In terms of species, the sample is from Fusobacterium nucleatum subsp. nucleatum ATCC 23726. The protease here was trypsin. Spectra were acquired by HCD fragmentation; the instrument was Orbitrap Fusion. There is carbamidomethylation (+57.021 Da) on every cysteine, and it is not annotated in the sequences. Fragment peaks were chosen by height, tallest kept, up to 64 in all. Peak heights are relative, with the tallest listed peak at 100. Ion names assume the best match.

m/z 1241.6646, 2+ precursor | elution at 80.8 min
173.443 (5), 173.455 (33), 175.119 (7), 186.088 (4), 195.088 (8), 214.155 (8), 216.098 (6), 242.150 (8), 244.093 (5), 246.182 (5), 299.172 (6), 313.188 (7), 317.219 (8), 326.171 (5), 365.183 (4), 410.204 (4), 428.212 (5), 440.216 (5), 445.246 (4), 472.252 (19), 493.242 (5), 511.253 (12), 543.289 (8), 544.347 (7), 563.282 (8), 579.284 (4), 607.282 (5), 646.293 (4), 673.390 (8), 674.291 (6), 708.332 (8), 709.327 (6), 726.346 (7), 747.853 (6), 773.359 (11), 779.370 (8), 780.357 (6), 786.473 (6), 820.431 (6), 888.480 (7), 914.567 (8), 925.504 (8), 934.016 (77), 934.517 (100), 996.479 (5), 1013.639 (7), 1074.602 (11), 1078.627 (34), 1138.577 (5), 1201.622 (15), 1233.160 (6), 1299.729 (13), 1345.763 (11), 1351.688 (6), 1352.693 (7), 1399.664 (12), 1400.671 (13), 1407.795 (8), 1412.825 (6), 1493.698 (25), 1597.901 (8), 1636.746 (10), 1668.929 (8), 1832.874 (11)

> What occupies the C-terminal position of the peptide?
Lysine (K).

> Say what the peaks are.
246.182 → y2 +VK
317.219 → y3 +A
544.347 → y5 +NI
673.390 → y6 +E
786.473 → y7 +I
914.567 → y8 +K
1013.639 → y9 +V
1299.729 → y12 +GND
1412.825 → y13 +I
1597.901 → y15 +GQ
1668.929 → y16 +A
242.150 → b2 +QL
313.188 → b3 +A
410.204 → b4-NH3
511.253 → b5-NH3
726.346 → b7-NH3
214.155 → a2
1233.160 → p-NH3²⁺

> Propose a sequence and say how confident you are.
QLANTNTAAGQIGNDVKIENIAVK [99%]

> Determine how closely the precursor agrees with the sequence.
The mass error is -1.6 ppm, as the calculated m/z is 1241.6666.

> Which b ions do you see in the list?
b2 and b3.